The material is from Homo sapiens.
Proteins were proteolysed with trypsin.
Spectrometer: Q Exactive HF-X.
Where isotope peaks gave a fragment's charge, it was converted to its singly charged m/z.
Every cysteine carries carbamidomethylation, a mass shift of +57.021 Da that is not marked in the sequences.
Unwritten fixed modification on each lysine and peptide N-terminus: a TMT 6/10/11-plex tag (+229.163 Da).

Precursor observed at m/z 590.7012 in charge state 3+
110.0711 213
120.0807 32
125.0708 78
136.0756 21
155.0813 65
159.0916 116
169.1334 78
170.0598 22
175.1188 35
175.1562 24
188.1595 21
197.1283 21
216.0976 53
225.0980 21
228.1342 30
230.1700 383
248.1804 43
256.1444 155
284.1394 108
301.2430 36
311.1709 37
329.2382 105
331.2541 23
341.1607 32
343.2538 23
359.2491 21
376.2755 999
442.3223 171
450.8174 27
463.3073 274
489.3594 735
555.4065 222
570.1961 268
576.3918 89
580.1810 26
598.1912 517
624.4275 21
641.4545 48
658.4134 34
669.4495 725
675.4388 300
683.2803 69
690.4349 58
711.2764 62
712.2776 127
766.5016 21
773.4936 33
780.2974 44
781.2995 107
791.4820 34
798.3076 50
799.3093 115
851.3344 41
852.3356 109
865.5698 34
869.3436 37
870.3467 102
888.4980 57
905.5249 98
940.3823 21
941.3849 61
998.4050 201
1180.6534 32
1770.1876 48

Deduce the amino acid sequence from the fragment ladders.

The precursor m/z of 590.7012 at charge 3+ translates to a neutral mass of 1769.082 Da.

y ladder (C-terminus first), start = water + proton (19.018):
y1 376.2755: +357.2577 = K(+229.16)
y2 463.3073: +87.0318 = S
y3 576.3918: +113.0845 = L/I
y4 690.4349: +114.0431 = N
y5 791.4820: +101.0471 = T
y6 905.5249: +114.0429 = N
From the last y ion to the intact peptide (MH+): 864.56 = residues not identified by this step

Here is the b series, read from the N-terminus and starting from a proton (1.007):
b1 329.2382: +328.2309 = V with the terminal +229.16
b2 442.3223: +113.0841 = L/I
b3 555.4065: +113.0842 = L/I
b4 669.4495: +114.0430 = N
b5 766.5016: +97.0521 = P
b6 865.5698: +99.0682 = V

The matched peptide reads VILNPVNTNLSK and has a calculated mass of 1769.082 Da. These steps cannot tell L from I.

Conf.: 99%
Peak identities: 230.1700 is intact tag | 301.2430 is a1+ | 311.1709 is int NPV | 329.2382 is b1+ | 359.2491 is y1-NH3+ | 376.2755 is y1+ | 442.3223 is b2+ | 463.3073 is y2+ | 555.4065 is b3+ | 576.3918 is y3+ | 641.4545 is a4+ | 669.4495 is b4+ | 690.4349 is y4+ | 766.5016 is b5+ | 791.4820 is y5+ | 865.5698 is b6+ | 888.4980 is y6-NH3+ | 905.5249 is y6+